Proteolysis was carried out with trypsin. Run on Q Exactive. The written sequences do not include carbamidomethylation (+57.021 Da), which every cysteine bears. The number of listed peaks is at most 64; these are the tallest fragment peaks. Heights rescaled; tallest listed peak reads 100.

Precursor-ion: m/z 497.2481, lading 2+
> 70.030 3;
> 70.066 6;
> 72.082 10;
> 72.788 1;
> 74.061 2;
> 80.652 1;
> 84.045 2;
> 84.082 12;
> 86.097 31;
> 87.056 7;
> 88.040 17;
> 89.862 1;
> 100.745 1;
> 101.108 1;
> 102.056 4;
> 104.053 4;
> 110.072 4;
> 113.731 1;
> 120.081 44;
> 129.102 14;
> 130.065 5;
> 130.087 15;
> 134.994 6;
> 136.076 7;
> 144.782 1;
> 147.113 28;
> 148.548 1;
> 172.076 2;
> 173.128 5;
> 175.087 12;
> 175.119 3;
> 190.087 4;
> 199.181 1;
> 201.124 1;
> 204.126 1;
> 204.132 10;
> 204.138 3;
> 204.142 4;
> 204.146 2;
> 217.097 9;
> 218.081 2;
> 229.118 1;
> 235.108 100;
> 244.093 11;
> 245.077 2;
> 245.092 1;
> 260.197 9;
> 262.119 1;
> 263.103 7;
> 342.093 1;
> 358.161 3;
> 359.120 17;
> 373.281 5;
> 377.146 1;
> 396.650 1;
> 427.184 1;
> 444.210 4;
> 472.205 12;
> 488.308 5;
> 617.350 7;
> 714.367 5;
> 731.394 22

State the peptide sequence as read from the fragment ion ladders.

Precursor (2+) at m/z 497.2481: neutral mass 992.482 Da.

y-ion ladder, read starting at the C-terminus, from H2O plus a proton (19.018):
y1 147.113: +128.095 = K
y2 260.197: +113.084 = L/I
y3 373.281: +113.084 = L/I
y4 488.308: +115.027 = D
y5 617.350: +129.042 = E
y6 731.394: +114.044 = N
End of the y ladder to MH+: 262.09 = a gap that could be D + F, or M + M

With a proton (1.007) as the starting point, the b ladder from the N-terminus reads:
b2 263.103: +262.096 = a gap that could be D + F, or M + M
b3 377.146: +114.043 = N

Reading, N- to C-terminus: [262.096]NEDLLK (unresolved stretches are given as masses). I and L are not distinguished.

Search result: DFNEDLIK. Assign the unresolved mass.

DF weighs 262.095, for the gap of 262.096.
The whole peptide comes to 992.481 Da, against 992.482 measured.

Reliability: 99%
Ions assigned:
- a2, 235.108
- F immonium, 120.081
- L/I immonium, 86.097
- y1, 147.113
- y6, 731.394
- internal NED, 359.120
- a1, 88.040
- y1-NH3, 130.087
- y1-H2O, 129.102
- K-NH3 immonium, 84.082
- internal NEDL, 472.205
- internal NE, 244.093
- y2, 260.197
- N immonium, 87.056
- y5, 617.350
- b2, 263.103
- y4, 488.308
- y3, 373.281
- y6-NH3, 714.367
- E immonium, 102.056
- internal EDL, 358.161
- E-H2O immonium, 84.045
- internal ED, 245.077
- internal DL, 229.118
- internal FN, 262.119
- internal DL-CO, 201.124
- b2-H2O, 245.092
- b3, 377.146
- K immonium, 101.108